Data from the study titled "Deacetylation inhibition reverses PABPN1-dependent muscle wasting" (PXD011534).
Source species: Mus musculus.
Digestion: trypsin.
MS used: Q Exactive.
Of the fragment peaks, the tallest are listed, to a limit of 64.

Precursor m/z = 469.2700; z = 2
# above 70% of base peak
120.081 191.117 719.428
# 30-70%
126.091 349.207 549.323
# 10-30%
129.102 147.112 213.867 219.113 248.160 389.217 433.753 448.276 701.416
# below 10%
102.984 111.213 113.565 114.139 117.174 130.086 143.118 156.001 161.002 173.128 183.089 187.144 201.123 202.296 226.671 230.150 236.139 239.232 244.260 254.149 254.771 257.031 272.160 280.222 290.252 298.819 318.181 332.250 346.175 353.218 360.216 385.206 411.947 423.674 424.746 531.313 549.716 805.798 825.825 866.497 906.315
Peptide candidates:
1. AFK(+42.01)TVTTK - 99%
Modifications: acetylation on K3
Calculated monoisotopic mass: 936.5280 Da
Matched intensity: 88%
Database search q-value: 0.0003
Source protein: Titin (Ttn, A2ASS6)
Location: 31372-31379
Observed mass: 936.525 Da
Fragment matches:
m/z 719.428: y6
m/z 191.117: a2
m/z 120.081: imm(F)
m/z 549.323: y5
m/z 126.091: imm(K(ac)-NH3)
m/z 349.207: y3
m/z 433.753: y7(2+)
m/z 129.102: y1-H2O
m/z 448.276: y4
m/z 248.160: y2
m/z 147.112: y1
m/z 389.217: b3
m/z 219.113: b2
m/z 701.416: y6-H2O
m/z 318.181: int(FK(+42.01))
m/z 272.160: int(K(+42.01)T)
m/z 130.086: y1-NH3
m/z 360.216: y6(2+)
m/z 866.497: y7
m/z 254.149: int(K(+42.01)T-H2O)
m/z 173.128: int(TV-CO)
m/z 424.746: y7-H2O(2+)
m/z 201.123: int(TV)
m/z 531.313: y5-H2O
m/z 143.118: imm(K(ac))
m/z 230.150: y2-H2O